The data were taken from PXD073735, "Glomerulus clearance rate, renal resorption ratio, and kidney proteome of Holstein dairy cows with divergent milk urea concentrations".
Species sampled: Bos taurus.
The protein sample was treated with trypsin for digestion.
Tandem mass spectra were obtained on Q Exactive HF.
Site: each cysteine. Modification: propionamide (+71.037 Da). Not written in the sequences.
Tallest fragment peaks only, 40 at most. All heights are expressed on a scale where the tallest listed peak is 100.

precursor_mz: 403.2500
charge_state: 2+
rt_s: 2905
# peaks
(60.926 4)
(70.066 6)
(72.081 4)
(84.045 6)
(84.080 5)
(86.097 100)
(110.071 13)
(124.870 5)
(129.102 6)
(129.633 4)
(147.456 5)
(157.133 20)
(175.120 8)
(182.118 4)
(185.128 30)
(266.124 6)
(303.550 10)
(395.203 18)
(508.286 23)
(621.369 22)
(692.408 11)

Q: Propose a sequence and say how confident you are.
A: IAILGYR (prob. 0.90); else LAILGYR (prob. 0.05)
These differ only by I and L, which have the same mass.

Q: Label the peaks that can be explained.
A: 86.097: imm. L/I, 157.133: a2, 175.120: y1, 185.128: b2, 395.203: y3, 508.286: y4, 621.369: y5, 692.408: y6

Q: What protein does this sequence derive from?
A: GTP-binding protein Rheb (RHEB, Q56JV3), residues 9 to 15; number of other genes with the same peptide: 1.

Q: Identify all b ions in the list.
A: b2.

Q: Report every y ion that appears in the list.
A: y1, y3, y4, y5 and y6.